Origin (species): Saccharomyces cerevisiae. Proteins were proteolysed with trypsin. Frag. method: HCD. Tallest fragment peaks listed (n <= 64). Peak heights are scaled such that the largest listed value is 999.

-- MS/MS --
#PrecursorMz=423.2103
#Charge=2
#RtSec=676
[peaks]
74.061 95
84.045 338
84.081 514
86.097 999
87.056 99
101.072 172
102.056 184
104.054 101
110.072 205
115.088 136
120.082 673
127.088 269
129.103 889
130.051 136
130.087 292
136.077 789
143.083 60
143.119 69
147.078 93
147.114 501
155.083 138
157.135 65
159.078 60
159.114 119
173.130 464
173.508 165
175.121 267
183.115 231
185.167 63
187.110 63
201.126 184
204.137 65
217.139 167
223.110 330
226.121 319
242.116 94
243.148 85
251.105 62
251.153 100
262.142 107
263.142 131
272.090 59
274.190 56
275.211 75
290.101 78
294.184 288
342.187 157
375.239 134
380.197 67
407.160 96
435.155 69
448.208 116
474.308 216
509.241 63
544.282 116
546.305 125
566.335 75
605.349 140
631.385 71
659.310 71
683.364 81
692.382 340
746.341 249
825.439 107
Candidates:
- VSDSYFK: 0.99
Formula: C39H56N8O13 | Theoretical neutral mass: 844.3967 Da | Precursor error: +11.1 ppm | Explained intensity: 37% | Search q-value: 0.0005 | Source protein: Inorganic phosphate transporter PHO86 (PHO86, P46956) | Neutral mass: 844.406 Da | Order not shown by the fragments: S4-Y5
Annotated peaks: imm K-NH3 84.081 | imm F 120.082 | y1-H2O 129.103 | y1-NH3 130.087 | imm Y 136.077 | y1 147.114 | a2 159.114 | b2 187.110 | int SDS-H2O 272.090 | int SDS 290.101 | y2 294.184 | y4 544.282 | y5 659.310 | y6 746.341